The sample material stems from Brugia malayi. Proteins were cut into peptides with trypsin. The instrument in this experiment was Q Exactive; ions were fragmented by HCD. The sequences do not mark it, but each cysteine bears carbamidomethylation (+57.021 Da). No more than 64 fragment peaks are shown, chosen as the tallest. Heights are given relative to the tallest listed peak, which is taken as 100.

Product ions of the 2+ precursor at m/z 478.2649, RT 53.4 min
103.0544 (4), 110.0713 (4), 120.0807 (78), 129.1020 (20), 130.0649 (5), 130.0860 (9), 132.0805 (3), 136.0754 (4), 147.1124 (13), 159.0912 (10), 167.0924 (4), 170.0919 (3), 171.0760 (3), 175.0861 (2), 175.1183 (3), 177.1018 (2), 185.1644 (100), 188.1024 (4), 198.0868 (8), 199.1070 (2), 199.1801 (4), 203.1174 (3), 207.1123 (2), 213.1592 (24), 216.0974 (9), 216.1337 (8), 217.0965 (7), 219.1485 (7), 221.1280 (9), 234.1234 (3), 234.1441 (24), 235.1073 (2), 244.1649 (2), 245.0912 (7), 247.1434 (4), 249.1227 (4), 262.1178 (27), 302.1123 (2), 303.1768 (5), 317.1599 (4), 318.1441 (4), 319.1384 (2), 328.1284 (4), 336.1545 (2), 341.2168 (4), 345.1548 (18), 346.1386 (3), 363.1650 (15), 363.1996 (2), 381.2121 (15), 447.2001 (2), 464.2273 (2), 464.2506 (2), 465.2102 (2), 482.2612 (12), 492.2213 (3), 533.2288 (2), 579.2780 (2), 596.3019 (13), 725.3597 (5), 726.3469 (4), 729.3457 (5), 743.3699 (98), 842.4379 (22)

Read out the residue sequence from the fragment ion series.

The precursor at m/z 478.2649 with charge 2+ has a neutral mass of 954.515 Da.

y-ion series, C-terminus onward, starting at 19.018 (water plus a proton):
y1 147.1124: +128.0946 = K
y2 234.1441: +87.0317 = S
y3 381.2121: +147.0680 = F
y4 482.2612: +101.0491 = T
y5 596.3019: +114.0407 = N
y6 743.3699: +147.0680 = F
y7 842.4379: +99.0680 = V
MH+ exceeds the last y ion by 113.08, corresponding to L/I

For the matched peptide, IVFNTFSK, the calculated mass is 954.517 Da. The ladders do not distinguish L from I.

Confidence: very strong
Peak annotations:
  120.0807 F immonium
  129.1020 y1-H2O
  130.0860 y1-NH3
  147.1124 y1
  185.1644 a2
  188.1024 internal NT-CO
  198.0868 internal NT-H2O
  207.1123 internal FS-CO
  213.1592 b2
  216.0974 internal NT
  216.1337 y2-H2O
  217.0965 internal FS-H2O
  219.1485 internal VF-CO
  221.1280 internal TF-CO
  234.1234 internal FN-CO
  234.1441 y2
  235.1073 internal FS
  247.1434 internal VF
  249.1227 internal TF
  262.1178 internal FN
  318.1441 internal TFS-H2O
  336.1545 internal TFS
  345.1548 internal FNT-H2O
  363.1650 internal FNT
  363.1996 y3-H2O
  381.2121 y3
  464.2506 y4-H2O
  482.2612 y4
  579.2780 y5-NH3
  596.3019 y5
  725.3597 y6-H2O
  726.3469 y6-NH3
  743.3699 y6
  842.4379 y7